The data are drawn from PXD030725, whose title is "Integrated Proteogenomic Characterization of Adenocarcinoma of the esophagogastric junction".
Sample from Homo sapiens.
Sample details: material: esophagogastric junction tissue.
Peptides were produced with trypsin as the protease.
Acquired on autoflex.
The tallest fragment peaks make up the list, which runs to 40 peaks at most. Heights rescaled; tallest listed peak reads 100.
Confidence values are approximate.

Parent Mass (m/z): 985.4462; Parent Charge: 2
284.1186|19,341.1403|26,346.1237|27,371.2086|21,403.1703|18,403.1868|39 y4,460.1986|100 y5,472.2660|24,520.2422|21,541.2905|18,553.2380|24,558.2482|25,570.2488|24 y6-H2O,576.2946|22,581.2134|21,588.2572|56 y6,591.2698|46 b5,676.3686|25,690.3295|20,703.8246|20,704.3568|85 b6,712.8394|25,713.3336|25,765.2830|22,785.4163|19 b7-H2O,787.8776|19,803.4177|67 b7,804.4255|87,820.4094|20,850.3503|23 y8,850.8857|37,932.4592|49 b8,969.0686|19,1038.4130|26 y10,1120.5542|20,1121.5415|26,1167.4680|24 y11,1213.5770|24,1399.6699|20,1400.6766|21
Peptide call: AYLQDLVEGMDFQGPGE(me)S
Conf.: long shot
Measured neutral mass: 1968.878 Da